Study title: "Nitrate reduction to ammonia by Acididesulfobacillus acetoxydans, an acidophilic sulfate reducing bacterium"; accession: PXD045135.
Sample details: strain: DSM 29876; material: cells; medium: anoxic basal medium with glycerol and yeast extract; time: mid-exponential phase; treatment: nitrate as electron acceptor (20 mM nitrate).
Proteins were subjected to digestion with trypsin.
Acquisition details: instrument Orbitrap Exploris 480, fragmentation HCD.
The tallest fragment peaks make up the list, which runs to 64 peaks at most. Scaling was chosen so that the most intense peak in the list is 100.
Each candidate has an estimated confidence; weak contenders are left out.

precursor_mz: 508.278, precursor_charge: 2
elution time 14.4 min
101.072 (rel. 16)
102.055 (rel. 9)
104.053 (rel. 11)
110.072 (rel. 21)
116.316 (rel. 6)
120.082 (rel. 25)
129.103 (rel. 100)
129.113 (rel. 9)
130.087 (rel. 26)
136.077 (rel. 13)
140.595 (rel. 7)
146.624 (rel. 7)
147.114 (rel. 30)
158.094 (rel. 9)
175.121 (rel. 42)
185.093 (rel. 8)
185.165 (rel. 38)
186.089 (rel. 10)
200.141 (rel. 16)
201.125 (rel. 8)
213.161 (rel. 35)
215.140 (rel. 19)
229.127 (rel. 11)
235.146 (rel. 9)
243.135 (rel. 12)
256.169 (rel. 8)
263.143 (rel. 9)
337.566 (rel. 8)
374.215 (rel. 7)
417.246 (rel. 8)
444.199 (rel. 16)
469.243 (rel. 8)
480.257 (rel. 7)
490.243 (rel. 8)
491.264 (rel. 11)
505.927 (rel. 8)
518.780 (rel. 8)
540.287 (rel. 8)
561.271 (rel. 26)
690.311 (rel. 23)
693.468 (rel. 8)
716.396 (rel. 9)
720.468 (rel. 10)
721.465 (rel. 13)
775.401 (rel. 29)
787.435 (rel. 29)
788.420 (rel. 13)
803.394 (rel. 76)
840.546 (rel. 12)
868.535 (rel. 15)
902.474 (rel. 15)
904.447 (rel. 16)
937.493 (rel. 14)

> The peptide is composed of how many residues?
Peptide length = 9 residues.

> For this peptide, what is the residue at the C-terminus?
R = arginine.

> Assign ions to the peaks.
102.06: immonium E; 129.11: immonium R; 158.09: y1-NH3; 175.12: y1; 185.17: a2; 213.16: b2; 561.27: y5; 690.31: y6; 803.39: y7; 902.47: y8

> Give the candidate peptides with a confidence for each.
IVLEAEEGR
Probability correct: 99%